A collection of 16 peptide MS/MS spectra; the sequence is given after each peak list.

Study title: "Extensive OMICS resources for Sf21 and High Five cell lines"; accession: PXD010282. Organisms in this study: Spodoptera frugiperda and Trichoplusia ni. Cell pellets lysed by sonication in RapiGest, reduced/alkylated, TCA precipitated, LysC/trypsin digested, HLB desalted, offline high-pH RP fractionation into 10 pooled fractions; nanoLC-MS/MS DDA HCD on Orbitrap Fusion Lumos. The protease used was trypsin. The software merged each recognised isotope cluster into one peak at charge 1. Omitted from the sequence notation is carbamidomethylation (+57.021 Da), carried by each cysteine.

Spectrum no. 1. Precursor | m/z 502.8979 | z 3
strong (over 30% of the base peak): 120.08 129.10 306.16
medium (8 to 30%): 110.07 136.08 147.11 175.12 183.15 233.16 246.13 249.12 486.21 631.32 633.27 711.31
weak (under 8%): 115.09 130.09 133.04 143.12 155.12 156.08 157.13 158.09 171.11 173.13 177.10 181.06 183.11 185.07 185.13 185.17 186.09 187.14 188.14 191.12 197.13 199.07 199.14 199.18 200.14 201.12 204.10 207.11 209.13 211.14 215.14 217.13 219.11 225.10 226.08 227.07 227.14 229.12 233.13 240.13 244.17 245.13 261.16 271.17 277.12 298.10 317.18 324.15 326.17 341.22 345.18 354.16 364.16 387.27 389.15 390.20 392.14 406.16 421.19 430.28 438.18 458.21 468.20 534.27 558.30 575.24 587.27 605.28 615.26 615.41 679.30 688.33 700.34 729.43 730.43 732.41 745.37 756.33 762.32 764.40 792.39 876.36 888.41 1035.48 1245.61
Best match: HSFGGFENPLDMR (confidence 99%)
Modifications: none | Residues the ladder does not order: H1-S2, F3-G5
Marked peaks:
y1 175.12
y2 306.16
y3 421.19
y4 534.27
y5 631.32
y6 745.37
b2 225.10
b5 486.21
b6 633.27
b7 762.32
b8 876.36
y1-NH3 158.09
b3-H2O 354.16
b5-H2O 468.20
b6-H2O 615.26
a5 458.21
a6 605.28
internal PL-CO 183.15
internal LD-CO 201.12
internal PL 211.14
internal LD 229.12
internal FE-CO 249.12
internal FE 277.12
internal PLD 326.17
imm. H 110.07
imm. F 120.08

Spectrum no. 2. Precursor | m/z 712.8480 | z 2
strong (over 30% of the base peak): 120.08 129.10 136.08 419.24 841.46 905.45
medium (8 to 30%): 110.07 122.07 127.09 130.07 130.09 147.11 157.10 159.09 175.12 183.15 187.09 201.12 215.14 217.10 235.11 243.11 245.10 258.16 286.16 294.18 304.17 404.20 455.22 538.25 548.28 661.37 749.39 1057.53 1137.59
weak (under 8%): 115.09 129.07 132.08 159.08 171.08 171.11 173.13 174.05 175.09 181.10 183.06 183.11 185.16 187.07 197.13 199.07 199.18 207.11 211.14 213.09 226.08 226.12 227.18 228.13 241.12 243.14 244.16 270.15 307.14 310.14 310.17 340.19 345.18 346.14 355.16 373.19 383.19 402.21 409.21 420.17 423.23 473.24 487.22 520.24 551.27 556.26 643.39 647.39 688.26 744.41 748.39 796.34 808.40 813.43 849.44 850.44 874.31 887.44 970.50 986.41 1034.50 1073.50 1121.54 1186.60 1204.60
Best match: GVFSEPM(ox)IEPFR (confidence 99%)
Modifications: oxidation on M7 | Residues the ladder does not order: G1-V2, P10-F11
Marked peaks:
y1 175.12
y3 419.24
y4 548.28
y5 661.37
y6 808.40
y7 905.45
y8 1034.50
y9 1121.54
b2 157.10
b3 304.17
b5 520.24
y3-NH3 402.21
y6-CH4SO 744.41
y7-CH4SO 841.46
y7-H2O 887.44
y8-CH4SO 970.50
y9-CH4SO 1057.53
y10-CH4SO 1204.60
b3-H2O 286.16
b4-H2O 373.19
a2 129.10
internal IEP 340.19
internal EPM(ox)I 487.22
imm. F 120.08

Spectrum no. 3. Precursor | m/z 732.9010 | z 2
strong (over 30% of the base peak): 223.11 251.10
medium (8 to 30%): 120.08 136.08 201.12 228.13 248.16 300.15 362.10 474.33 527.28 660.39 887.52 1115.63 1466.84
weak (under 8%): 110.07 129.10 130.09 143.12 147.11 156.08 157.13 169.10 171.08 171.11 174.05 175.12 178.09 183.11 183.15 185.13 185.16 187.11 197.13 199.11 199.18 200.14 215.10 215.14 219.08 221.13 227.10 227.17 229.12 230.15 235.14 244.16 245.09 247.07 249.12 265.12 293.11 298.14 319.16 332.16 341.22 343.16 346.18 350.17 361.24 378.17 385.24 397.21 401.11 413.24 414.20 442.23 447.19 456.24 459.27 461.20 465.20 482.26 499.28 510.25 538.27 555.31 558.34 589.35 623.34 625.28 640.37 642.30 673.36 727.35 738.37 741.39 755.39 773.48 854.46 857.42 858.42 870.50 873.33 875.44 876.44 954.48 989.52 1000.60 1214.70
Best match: SYVDLNIADLITK (confidence 99%)
Modifications: none | Residues the ladder does not order: S1-Y2
Marked peaks:
y1 147.11
y2 248.16
y3 361.24
y4 474.33
y5 589.35
y6 660.39
y7 773.48
y8 887.52
y9 1000.60
y10 1115.63
y11 1214.70
b2 251.10
b3 350.17
b4 465.20
y1-H2O 129.10
y1-NH3 130.09
y2-H2O 230.15
b3-H2O 332.16
b4-H2O 447.19
a2 223.11
internal IA-CO 157.13
internal IA 185.13
internal VD-CO 187.11
internal IT-H2O 197.13
internal LI-CO 199.18
internal LN-CO 200.14
internal DL-CO 201.12
internal VD 215.10
internal IT 215.14
internal LI 227.17
internal LN 228.13
internal DL 229.12
internal IAD 300.15
internal LNI 341.22
internal DLN 343.16
internal YVD 378.17
internal IADL 413.24
internal NIAD 414.20
internal VDLN 442.23
internal DLNI 456.24
imm. Y 136.08

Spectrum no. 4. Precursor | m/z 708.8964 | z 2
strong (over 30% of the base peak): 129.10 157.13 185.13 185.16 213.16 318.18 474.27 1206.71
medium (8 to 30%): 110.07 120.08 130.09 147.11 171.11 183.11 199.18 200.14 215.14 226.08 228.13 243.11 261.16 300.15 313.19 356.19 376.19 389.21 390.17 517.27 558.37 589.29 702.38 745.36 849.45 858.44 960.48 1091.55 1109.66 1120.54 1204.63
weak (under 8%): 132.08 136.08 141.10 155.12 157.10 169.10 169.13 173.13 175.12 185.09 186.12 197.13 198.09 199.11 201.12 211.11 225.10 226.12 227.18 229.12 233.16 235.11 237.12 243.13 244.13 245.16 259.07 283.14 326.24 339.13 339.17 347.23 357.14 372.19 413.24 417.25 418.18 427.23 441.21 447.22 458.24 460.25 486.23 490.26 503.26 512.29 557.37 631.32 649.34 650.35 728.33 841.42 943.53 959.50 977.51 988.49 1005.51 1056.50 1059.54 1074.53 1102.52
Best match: VILNQFIDGVGNK (confidence 99%)
Modifications: none | Residues the ladder does not order: V1-I2
Marked peaks:
y1 147.11
y2 261.16
y3 318.18
y4 417.25
y5 474.27
y6 589.29
y7 702.38
y8 849.45
y9 977.51
y10 1091.55
y11 1204.63
b2 213.16
b3 326.24
b8 943.53
y1-H2O 129.10
y1-NH3 130.09
y2-NH3 244.13
y9-H2O 959.50
y9-NH3 960.48
y10-NH3 1074.53
a2 185.16
internal GV 157.10
internal IL-CO 199.18
internal LN-CO 200.14
internal ID-CO 201.12
internal IL 227.18
internal LN 228.13
internal ID 229.12
internal NQ 243.11
internal LNQ 356.19
internal FID 376.19
internal NQF 390.17
internal LNQF 503.26
imm. F 120.08

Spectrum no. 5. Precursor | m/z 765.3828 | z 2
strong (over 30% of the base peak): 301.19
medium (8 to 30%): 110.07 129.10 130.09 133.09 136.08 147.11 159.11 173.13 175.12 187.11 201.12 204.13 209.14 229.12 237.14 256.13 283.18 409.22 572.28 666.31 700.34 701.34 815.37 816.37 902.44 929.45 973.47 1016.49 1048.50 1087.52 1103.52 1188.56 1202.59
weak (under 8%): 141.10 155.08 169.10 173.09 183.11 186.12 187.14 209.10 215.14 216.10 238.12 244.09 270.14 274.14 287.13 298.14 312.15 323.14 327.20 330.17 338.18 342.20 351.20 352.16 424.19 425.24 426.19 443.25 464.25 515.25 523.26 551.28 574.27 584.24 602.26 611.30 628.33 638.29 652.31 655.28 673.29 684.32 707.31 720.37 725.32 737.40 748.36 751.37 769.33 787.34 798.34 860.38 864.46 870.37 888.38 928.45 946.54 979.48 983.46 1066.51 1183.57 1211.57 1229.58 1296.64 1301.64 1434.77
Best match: LDITNAHVDSYPGK (confidence 99%)
Modifications: none | Residues the ladder does not order: L1-D2, H7-V8
Marked peaks:
y1 147.11
y2 204.13
y3 301.19
y4 464.25
y5 551.28
y6 666.31
y8 902.44
y9 973.47
y10 1087.52
y11 1188.56
y12 1301.64
b2 229.12
b3 342.20
b4 443.25
b6 628.33
b8 864.46
b9 979.48
b10 1066.51
b11 1229.58
y1-H2O 129.10
y1-NH3 130.09
y2-H2O 186.12
y2-NH3 187.11
y3-H2O 283.18
b4-H2O 425.24
b6-NH3 611.30
b7-NH3 748.36
b10-H2O 1048.50
b11-H2O 1211.57
a2 201.12
internal PG 155.08
internal IT-CO 187.14
internal AH 209.10
internal HV-CO 209.14
internal IT 215.14
internal TN 216.10
internal HV 237.14
internal TNA 287.13
internal DIT-H2O 312.15
internal NAH 323.14
internal DIT 330.17
internal HVD 352.16
internal TNAH 424.19
imm. H 110.07
imm. Y 136.08

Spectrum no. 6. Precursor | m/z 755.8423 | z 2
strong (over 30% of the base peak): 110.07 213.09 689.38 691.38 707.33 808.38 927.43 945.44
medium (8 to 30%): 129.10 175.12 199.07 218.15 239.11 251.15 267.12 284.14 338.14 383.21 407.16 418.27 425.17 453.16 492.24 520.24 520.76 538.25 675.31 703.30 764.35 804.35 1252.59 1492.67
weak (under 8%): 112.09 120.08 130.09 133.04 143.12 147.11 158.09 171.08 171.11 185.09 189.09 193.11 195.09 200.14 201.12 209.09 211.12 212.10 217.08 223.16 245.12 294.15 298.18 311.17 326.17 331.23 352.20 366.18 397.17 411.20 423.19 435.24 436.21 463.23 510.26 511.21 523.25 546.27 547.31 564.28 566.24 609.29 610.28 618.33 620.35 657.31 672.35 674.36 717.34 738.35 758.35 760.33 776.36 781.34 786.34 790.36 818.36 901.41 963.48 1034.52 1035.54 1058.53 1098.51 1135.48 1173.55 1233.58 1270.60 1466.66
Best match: (pyro)-QEPDLHTPSSSSSR (confidence 85%); alternatively (pyro)-QEPDIHTPSSSSSR (confidence 15%)
Leucine and isoleucine cannot be told apart here.
Modifications: cyclisation to pyroglutamate on the N-terminus | Residues the ladder does not order: Q1-E2
Marked peaks, assuming the first:
y1 175.12
y4 436.21
y5 523.25
y6 610.28
y7 707.33
y8 808.38
y9 945.44
y10 1058.53
y11 1173.55
y12 1270.60
b3 338.14
b4 453.16
b5 566.24
b6 703.30
b7 804.35
b8 901.41
y1-NH3 158.09
y2-NH3 245.12
y8-H2O 790.36
y9-H2O 927.43
y10-H2O(2+) 520.76
y12-H2O 1252.59
b7-H2O 786.34
a2 213.09
a4 425.17
a5 538.25
a6 675.31
a7 776.36
internal PS 185.09
internal HT-CO 211.12
internal LH-CO 223.16
internal HT 239.11
internal LH 251.15
internal PDL 326.17
internal LHT 352.20
internal PDLH 463.23
internal PDLHT 564.28
imm. H 110.07
imm. R-NH3 112.09

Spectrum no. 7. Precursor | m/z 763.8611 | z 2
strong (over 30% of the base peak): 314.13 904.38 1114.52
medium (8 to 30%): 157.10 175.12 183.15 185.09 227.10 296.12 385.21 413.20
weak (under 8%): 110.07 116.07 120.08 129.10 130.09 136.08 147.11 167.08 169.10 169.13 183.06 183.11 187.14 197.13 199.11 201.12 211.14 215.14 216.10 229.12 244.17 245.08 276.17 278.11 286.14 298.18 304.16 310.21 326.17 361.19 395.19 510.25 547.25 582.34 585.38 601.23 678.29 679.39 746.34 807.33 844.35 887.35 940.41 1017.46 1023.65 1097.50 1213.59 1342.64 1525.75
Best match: SPEVPIPEMNEER (confidence 99%)
Modifications: none | Residues the ladder does not order: S1-P2, N10-E11
Marked peaks:
y1 175.12
y2 304.16
y4 547.25
y5 678.29
y6 807.33
y7 904.38
y8 1017.46
y9 1114.52
y10 1213.59
y11 1342.64
b2 185.09
b3 314.13
b4 413.20
b5 510.25
y7-NH3 887.35
y9-NH3 1097.50
b2-H2O 167.08
b3-H2O 296.12
b4-H2O 395.19
a2 157.10
a3 286.14
a4 385.21
internal VP-CO 169.13
internal PI-CO 183.15
internal VP 197.13
internal PE-CO 199.11
internal EV-CO 201.12
internal PI 211.14
internal PE 227.10
internal EV 229.12
internal VPI 310.21
internal PEV 326.17
internal PEMNE 601.23

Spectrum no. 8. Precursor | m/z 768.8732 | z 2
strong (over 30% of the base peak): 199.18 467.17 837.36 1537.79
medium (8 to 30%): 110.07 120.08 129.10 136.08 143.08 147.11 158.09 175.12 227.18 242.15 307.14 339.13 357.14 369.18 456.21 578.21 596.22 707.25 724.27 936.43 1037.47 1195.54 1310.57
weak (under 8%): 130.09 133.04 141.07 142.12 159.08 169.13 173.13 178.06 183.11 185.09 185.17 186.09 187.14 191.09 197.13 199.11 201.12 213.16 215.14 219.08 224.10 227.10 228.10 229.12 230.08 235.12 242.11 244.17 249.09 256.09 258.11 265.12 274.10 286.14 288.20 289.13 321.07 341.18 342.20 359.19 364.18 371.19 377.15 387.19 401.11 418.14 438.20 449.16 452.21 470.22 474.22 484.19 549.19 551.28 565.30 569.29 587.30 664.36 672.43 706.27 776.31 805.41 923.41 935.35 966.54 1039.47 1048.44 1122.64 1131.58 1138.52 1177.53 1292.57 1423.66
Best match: IIDGTTVIQECCK (confidence 99%)
Modifications: only the fixed ones | Residues the ladder does not order: none
Marked peaks:
y1 147.11
y2 307.14
y3 467.17
y4 596.22
y5 724.27
y6 837.36
y7 936.43
y8 1037.47
y9 1138.52
y10 1195.54
y11 1310.57
y12 1423.66
b2 227.18
b3 342.20
y1-H2O 129.10
y1-NH3 130.09
y2-H2O 289.13
y4-H2O 578.21
y5-H2O 706.27
y5-NH3 707.25
y10-H2O 1177.53
y11-H2O 1292.57
a2 199.18
internal GT-H2O 141.07
internal GT 159.08
internal TV-CO 173.13
internal TV-H2O 183.11
internal VI-CO 185.17
internal TV 201.12
internal VI 213.16
internal ID 229.12
internal IQ 242.15
internal DGT-H2O 256.09
internal QE 258.11
internal DGT 274.10
internal IDG 286.14
internal CC 321.07
internal GTTV 359.19
internal IQE 371.19
internal IDGT 387.19
internal QEC 418.14
imm. C(cam) 133.04

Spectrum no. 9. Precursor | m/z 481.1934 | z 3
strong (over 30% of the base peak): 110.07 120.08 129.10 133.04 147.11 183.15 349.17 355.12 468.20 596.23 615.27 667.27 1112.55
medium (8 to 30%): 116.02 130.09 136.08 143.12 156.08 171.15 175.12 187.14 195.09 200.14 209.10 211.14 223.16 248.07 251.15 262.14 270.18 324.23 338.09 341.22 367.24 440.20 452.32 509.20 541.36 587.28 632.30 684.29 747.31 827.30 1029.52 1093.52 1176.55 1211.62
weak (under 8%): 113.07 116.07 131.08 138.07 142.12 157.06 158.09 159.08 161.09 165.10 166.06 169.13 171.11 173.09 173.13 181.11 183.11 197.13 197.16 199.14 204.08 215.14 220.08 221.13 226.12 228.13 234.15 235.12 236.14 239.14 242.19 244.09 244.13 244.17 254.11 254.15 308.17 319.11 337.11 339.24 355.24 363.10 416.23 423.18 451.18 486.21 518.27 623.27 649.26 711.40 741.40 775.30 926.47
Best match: CGHIFCASCSDK (confidence 99%)
Modifications: only the fixed ones | Residues the ladder does not order: C1-H3
Marked peaks:
y1 147.11
y2 262.14
y3 349.17
y4 509.20
y5 596.23
y6 667.27
y7 827.30
b3 355.12
b4 468.20
b5 615.27
b6 775.30
y1-H2O 129.10
y1-NH3 130.09
y2-H2O 244.13
y6-H2O 649.26
b3-H2O 337.11
a1 133.04
a4 440.20
a5 587.28
a6 747.31
internal AS-CO 131.08
internal AS 159.08
internal GH 195.09
internal SC-CO 220.08
internal HI-CO 223.16
internal SC 248.07
internal HI 251.15
internal GHI 308.17
internal CAS 319.11
internal CSD 363.10
imm. H 110.07
imm. F 120.08

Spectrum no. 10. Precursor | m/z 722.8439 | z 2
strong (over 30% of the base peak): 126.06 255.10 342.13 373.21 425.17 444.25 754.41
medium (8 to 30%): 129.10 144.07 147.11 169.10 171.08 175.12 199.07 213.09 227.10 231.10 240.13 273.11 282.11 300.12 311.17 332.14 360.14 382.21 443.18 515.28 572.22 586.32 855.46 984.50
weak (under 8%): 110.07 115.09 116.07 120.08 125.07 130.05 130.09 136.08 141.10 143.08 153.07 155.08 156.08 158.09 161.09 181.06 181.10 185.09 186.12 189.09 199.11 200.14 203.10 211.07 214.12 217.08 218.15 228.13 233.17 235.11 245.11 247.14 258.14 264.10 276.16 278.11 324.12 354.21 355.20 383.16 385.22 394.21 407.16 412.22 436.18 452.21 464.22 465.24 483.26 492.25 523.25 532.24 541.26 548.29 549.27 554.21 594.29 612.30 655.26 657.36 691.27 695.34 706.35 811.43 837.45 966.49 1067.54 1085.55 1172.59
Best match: (ac)-TESTETPAAAAPEK (confidence 99%)
Modifications: acetylation on the N-terminus | Residues the ladder does not order: none
Marked peaks:
y1 147.11
y2 276.16
y3 373.21
y4 444.25
y5 515.28
y6 586.32
y7 657.36
y8 754.41
y9 855.46
y10 984.50
y11 1085.55
y12 1172.59
b1 144.07
b2 273.11
b3 360.14
b6 691.27
y1-H2O 129.10
y1-NH3 130.09
y2-H2O 258.14
y3-H2O 355.20
y9-H2O 837.45
y10-H2O 966.49
y11-H2O 1067.54
b2-H2O 255.10
b3-H2O 342.13
b4-H2O 443.18
b5-H2O 572.22
a1 116.07
a2 245.11
a3 332.14
internal AA-CO 115.09
internal PA-CO 141.10
internal AA 143.08
internal ST-CO 161.09
internal PA 169.10
internal ST-H2O 171.08
internal TP-H2O 181.10
internal ST 189.09
internal ES-H2O 199.07
internal TP 199.11
internal TE-CO 203.10
internal TE-H2O 213.09
internal AAA 214.12
internal ES 217.08
internal PE 227.10
internal TE 231.10
internal PAA 240.13
internal PAAA 311.17
internal PAAAA 382.21

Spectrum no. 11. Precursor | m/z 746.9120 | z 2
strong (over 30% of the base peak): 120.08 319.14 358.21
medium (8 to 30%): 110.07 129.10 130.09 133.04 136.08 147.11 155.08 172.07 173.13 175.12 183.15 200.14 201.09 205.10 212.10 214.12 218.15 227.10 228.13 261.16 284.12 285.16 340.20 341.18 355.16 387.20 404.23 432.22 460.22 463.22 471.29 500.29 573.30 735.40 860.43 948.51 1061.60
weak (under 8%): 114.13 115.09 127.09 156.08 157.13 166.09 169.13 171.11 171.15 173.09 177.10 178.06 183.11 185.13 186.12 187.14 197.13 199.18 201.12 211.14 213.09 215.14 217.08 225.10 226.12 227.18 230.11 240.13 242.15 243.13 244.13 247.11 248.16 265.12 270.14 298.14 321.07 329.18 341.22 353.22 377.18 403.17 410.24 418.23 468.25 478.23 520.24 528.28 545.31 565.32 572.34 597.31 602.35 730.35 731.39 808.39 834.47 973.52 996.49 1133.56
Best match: FGNLINVYTLPNK (confidence 99%)
Modifications: none | Residues the ladder does not order: F1-G2
Marked peaks:
y1 147.11
y2 261.16
y3 358.21
y4 471.29
y5 572.34
y6 735.40
y7 834.47
y8 948.51
y9 1061.60
b2 205.10
b3 319.14
b4 432.22
b5 545.31
y1-H2O 129.10
y1-NH3 130.09
y2-NH3 244.13
y3-H2O 340.20
y3-NH3 341.18
b5-NH3 528.28
a2 177.10
a4 404.23
internal GN 172.07
internal LP-CO 183.15
internal NV-CO 186.12
internal TL-CO 187.14
internal TL-H2O 197.13
internal LI-CO 199.18
internal NL-CO 200.14
internal LP 211.14
internal PN 212.10
internal NV 214.12
internal TL 215.14
internal LI 227.18
internal NL 228.13
internal YT-H2O 247.11
internal YT 265.12
internal GNL 285.16
internal NLI 341.22
internal NVY 377.18
internal NVYT 478.23
imm. F 120.08
imm. Y 136.08

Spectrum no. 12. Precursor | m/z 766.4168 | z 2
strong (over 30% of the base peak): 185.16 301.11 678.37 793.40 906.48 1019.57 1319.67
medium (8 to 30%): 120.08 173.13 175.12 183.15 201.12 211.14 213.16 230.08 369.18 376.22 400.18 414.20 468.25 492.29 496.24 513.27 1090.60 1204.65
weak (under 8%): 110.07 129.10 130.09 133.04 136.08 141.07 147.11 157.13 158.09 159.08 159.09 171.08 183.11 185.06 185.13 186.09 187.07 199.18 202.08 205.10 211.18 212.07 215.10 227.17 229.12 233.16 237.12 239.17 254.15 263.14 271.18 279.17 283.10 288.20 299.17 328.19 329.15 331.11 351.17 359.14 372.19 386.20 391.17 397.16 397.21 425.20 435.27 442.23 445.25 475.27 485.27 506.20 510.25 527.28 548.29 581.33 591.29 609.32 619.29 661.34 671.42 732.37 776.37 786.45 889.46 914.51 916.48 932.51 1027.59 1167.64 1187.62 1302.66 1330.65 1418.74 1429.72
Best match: LVDNAILDWGFIR (confidence 99%)
Modifications: none | Residues the ladder does not order: none
Marked peaks:
y1 175.12
y2 288.20
y3 435.27
y4 492.29
y5 678.37
y6 793.40
y7 906.48
y8 1019.57
y9 1090.60
y10 1204.65
y11 1319.67
y12 1418.74
b2 213.16
b3 328.19
b4 442.23
b5 513.27
y1-NH3 158.09
y2-NH3 271.18
y4-NH3 475.27
y5-NH3 661.34
y6-NH3 776.37
y7-NH3 889.46
y10-NH3 1187.62
y11-NH3 1302.66
b4-NH3 425.20
b5-NH3 496.24
b6-NH3 609.32
a2 185.16
a5 485.27
internal AI-CO 157.13
internal AI 185.13
internal NA 186.09
internal IL-CO 199.18
internal LD-CO 201.12
internal DN-CO 202.08
internal GF 205.10
internal VD 215.10
internal IL 227.17
internal LD 229.12
internal DN 230.08
internal NAI 299.17
internal DNA 301.11
internal VDN 329.15
internal DWG 359.14
internal VDNA 400.18
internal DNAI 414.20
internal DWGF 506.20
imm. F 120.08
imm. W 159.09

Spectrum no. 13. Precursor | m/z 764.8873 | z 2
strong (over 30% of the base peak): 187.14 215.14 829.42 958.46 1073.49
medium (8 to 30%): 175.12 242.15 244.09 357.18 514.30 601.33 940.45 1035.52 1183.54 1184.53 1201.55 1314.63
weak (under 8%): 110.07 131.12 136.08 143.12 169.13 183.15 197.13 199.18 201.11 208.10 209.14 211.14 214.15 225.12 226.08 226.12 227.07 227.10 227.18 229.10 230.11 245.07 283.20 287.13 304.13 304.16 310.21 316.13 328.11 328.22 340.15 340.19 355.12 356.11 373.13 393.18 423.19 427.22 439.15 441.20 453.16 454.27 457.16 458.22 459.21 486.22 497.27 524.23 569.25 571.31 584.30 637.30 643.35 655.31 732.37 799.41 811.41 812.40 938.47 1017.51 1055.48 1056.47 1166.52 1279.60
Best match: TLIQDEPMSPLER (confidence 99%)
Modifications: none | Residues the ladder does not order: T1-L2, P10-L11
Marked peaks:
y1 175.12
y2 304.16
y4 514.30
y5 601.33
y6 732.37
y7 829.42
y8 958.46
y9 1073.49
y10 1201.55
y11 1314.63
b2 215.14
b3 328.22
b5 571.31
y2-NH3 287.13
y4-NH3 497.27
y5-NH3 584.30
y7-H2O 811.41
y7-NH3 812.40
y8-H2O 940.45
y9-H2O 1055.48
y9-NH3 1056.47
y10-H2O 1183.54
y10-NH3 1184.53
b2-H2O 197.13
b3-H2O 310.21
a2 187.14
internal PL-CO 183.15
internal LI-CO 199.18
internal PM-CO 201.11
internal PL 211.14
internal IQ-CO 214.15
internal DE-H2O 227.07
internal EP 227.10
internal LI 227.18
internal PM 229.10
internal IQ 242.15
internal QD 244.09
internal DE 245.07
internal PMS 316.13
internal PLE 340.19
internal QDE-H2O 355.12
internal IQD 357.18
internal QDE 373.13
internal SPLE 427.22
internal IQDE 486.22
internal PMSPLE 655.31

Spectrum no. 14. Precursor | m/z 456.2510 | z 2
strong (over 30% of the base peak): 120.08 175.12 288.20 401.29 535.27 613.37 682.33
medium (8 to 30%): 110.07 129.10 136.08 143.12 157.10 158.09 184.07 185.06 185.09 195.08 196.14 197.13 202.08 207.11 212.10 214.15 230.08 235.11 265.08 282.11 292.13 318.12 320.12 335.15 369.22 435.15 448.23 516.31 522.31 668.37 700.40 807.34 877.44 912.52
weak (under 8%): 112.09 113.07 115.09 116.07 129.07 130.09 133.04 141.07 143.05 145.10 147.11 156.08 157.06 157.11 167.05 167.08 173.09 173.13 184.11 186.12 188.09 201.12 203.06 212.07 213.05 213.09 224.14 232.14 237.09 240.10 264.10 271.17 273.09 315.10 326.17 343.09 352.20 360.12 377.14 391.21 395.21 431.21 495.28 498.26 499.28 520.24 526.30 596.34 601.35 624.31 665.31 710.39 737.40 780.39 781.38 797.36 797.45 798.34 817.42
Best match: NPSPDILR (confidence 99%)
Modifications: none | Residues the ladder does not order: none
Marked peaks:
y1 175.12
y2 288.20
y3 401.29
y4 516.31
y5 613.37
y6 700.40
y7 797.45
b2 212.10
y1-H2O 157.11
y1-NH3 158.09
y2-NH3 271.17
y4-NH3 499.28
y5-NH3 596.34
b2-NH3 195.08
b3-NH3 282.11
a2 184.11
internal PDI 326.17
imm. R-NH3 112.09

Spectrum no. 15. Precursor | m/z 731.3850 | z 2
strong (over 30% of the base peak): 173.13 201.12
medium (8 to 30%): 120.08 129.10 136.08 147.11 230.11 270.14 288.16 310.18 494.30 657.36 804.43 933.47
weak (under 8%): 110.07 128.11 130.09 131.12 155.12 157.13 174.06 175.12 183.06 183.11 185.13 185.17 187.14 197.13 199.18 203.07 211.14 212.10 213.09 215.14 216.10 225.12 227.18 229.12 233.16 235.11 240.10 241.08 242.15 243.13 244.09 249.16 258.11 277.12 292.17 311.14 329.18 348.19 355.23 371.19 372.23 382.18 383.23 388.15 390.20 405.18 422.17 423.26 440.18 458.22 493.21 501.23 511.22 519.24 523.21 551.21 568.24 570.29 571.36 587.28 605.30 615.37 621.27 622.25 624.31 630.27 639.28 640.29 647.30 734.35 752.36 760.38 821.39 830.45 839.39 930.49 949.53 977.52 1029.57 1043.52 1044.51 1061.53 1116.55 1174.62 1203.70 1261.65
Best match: SLSLQEFYAIYK (confidence 99%)
Modifications: none | Residues the ladder does not order: S1-L2
Marked peaks:
y1 147.11
y2 310.18
y3 423.26
y4 494.30
y5 657.36
y6 804.43
y7 933.47
y8 1061.53
y9 1174.62
y10 1261.65
b2 201.12
b3 288.16
y1-H2O 129.10
y1-NH3 130.09
y2-H2O 292.17
y8-H2O 1043.52
y8-NH3 1044.51
b2-H2O 183.11
b3-H2O 270.14
b4-H2O 383.23
a2 173.13
internal AI-CO 157.13
internal AI 185.13
internal QE-CO 230.11
internal YA 235.11
internal QE-H2O 240.10
internal LQ 242.15
internal QE 258.11
internal EF 277.12
internal FY 311.14
internal SLQ 329.18
internal YAI 348.19
internal LQE 371.19
internal FYA 382.18
internal QEF 405.18
internal SLQE 458.22
internal EFYA 511.22
internal QEFY 568.24
imm. F 120.08
imm. Y 136.08

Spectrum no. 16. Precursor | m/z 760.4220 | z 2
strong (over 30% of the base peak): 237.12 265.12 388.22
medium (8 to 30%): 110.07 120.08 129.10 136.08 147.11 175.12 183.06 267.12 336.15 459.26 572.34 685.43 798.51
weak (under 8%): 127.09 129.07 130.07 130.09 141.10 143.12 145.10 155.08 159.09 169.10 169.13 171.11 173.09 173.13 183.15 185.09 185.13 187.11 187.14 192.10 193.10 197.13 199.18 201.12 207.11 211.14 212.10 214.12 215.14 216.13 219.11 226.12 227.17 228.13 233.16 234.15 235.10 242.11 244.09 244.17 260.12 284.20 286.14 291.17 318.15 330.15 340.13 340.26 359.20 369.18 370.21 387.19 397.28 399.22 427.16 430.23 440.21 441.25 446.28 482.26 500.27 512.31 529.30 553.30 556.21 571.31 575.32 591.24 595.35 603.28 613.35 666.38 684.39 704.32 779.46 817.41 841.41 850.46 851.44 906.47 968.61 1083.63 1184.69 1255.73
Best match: TYATDGLLLLAPGSK (confidence 99%)
Modifications: none | Residues the ladder does not order: T1-Y2, G6-L7
Marked peaks:
y1 147.11
y2 234.15
y3 291.17
y4 388.22
y5 459.26
y6 572.34
y7 685.43
y8 798.51
y10 968.61
y11 1083.63
y12 1184.69
y13 1255.73
b2 265.12
b3 336.15
y1-H2O 129.10
y1-NH3 130.09
y2-H2O 216.13
y4-H2O 370.21
y5-H2O 441.25
b3-H2O 318.15
b6-H2O 591.24
b7-H2O 704.32
b8-H2O 817.41
a2 237.12
internal PG-CO 127.09
internal AP-CO 141.10
internal GL-CO 143.12
internal AT-CO 145.10
internal PG 155.08
internal AP 169.10
internal GL 171.11
internal AT 173.09
internal LA 185.13
internal LL-CO 199.18
internal APG 226.12
internal LL 227.17
internal PGS 242.11
internal GLL 284.20
internal DGL 286.14
internal LLL 340.26
internal GLLL 397.28
internal DGLL 399.22
imm. Y 136.08